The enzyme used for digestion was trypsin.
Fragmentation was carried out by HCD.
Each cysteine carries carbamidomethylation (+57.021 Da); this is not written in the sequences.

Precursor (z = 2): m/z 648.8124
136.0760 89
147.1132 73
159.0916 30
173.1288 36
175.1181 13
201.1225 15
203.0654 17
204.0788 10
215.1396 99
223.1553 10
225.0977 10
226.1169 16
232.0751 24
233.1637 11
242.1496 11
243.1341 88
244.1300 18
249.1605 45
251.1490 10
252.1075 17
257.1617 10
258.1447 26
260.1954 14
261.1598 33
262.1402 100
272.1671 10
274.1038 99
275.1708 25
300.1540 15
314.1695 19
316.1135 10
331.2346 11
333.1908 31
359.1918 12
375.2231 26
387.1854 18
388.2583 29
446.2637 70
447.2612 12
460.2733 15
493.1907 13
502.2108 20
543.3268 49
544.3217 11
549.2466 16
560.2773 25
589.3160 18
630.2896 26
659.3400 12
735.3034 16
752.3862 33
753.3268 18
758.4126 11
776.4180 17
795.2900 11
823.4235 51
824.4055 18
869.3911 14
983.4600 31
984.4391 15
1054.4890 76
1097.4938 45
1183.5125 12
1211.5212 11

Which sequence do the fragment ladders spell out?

The precursor at m/z 648.8124, charge 2+, has a neutral mass of 1295.610 Da.

The y-ion series, read from the C-terminus, with a start of 19.018 (water plus a proton):
y1 147.1132: +128.0954 = K
y2 260.1954: +113.0822 = L/I
y3 331.2346: +71.0392 = A
y4 460.2733: +129.0387 = E
y5 589.3160: +129.0427 = E
y6 752.3862: +163.0702 = Y
y7 823.4235: +71.0373 = A
y8 983.4600: +160.0365 = C(+57.02)
y9 1054.4890: +71.0290 = A
y10 1183.5125: +129.0235 = E
Subtract the last y ion from the whole peptide (MH+): 113.11 = L/I

The b series goes from the N-terminus, and its starting value is a proton (1.007):
b2 243.1341: +242.1268 = a gap that fits E + L/I, or K + N (order open)
b3 314.1695: +71.0354 = A

Peptide match LEACAYEEAIK; calc. mass 1295.607 Da. Caveat: nothing in these steps tells L from I.

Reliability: 99%
Explained peaks: a2 (215.1396), immonium Y (136.0760), b2 (243.1341), y9 (1054.4890), y1 (147.1132), y7 (823.4235), y6 (752.3862), y8 (983.4600), b3 (314.1695), y5 (589.3160), y4 (460.2733), y2 (260.1954), internal AYEE (493.1907), y10 (1183.5125), y3 (331.2346)